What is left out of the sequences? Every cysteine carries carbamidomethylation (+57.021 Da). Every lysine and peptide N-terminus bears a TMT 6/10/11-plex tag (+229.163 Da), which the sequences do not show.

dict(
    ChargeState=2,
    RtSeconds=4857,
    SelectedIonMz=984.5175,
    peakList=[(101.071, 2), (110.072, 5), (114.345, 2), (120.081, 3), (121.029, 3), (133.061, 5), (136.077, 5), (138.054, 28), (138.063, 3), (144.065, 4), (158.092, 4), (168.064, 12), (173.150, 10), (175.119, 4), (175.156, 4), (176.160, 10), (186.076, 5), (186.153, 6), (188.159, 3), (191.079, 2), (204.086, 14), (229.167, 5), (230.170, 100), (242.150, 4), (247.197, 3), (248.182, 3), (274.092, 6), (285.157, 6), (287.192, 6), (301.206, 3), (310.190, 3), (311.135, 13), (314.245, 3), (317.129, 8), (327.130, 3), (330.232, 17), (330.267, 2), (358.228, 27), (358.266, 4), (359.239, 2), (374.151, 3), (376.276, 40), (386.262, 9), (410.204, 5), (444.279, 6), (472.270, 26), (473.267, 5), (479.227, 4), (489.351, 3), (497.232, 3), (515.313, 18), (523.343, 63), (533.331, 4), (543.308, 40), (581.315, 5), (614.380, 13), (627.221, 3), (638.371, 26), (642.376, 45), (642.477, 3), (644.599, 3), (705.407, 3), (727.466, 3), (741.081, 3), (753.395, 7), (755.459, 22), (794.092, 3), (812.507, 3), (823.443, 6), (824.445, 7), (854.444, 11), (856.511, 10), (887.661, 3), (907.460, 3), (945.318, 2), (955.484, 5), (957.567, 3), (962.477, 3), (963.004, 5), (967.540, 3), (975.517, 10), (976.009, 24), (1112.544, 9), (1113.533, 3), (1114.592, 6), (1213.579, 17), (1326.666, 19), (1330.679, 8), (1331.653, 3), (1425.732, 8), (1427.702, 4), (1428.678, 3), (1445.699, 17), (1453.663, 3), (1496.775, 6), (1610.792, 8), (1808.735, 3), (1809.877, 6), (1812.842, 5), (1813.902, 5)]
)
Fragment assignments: tag ion (230.17), y2 (523.34), b4 (642.38), b3 (543.31), y1 (376.28), b1 (358.23), b2 (472.27), y3 (638.37), p-NH3(2+) (976.01), b5 (755.46), y9 (1326.67), a3 (515.31), b11 (1445.70), a1 (330.23), y8 (1213.58), a4 (614.38), y5 (854.44), p-H2O(2+) (975.52), b6 (856.51), y10 (1425.73), b10 (1330.68), y12 (1610.79), y4 (753.40), a2 (444.28), y11 (1496.78), b8 (1114.59), internal-NAV (285.16), y1-H2O (358.27), b11-NH3 (1428.68), b7-H2O (967.54), a5 (727.47), imm. F (120.08), imm. Q (101.07)
Candidate: QNAVLTEETDDFK
Confidence: 99%
Observed mass: 1967.020 Da

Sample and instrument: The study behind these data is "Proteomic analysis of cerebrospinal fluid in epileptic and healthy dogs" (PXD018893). The sample was taken from Canis lupus familiaris. Conditions of this sample: material: cerebrospinal fluid. Enzyme: trypsin. The mass spectrometer was Q Exactive Plus.